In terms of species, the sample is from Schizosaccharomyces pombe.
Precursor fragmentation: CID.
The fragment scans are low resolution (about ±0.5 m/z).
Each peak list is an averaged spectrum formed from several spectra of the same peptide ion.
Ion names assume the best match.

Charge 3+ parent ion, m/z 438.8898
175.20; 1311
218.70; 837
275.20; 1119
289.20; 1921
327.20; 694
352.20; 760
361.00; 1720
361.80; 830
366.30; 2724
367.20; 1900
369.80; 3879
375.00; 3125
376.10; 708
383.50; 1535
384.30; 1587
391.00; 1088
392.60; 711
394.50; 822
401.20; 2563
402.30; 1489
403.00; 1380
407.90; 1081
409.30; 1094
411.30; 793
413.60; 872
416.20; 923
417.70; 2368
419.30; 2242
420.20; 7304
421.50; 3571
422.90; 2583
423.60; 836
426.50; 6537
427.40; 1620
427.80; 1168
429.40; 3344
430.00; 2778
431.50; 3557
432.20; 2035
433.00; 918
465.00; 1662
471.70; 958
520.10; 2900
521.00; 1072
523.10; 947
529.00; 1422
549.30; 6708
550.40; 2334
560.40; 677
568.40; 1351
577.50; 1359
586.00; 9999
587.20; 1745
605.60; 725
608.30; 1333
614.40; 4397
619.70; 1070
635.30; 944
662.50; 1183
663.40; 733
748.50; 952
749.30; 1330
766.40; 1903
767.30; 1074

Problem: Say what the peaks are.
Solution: {"175.20": "y1 +R", "289.20": "y2 +N", "549.30": "y4 +LF", "662.50": "y5 +L", "465.00": "y7^2+ +HE", "529.00": "y8^2+ +Q", "586.00": "y9^2+ +N", "614.40": "y10^2+ +G", "327.20": "b6^2+", "766.40": "b7 +L", "431.50": "b8-H2O^2+", "550.40": "y4 iso1", "767.30": "b7 iso1"}

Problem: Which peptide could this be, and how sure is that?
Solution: SGNQHELLFNR
Probability: 99%
Also possible: none

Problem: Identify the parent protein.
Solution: ATP synthase assembly factor fmc1, mitochondrial (fmc1, G2TRM0), residues 68 to 78.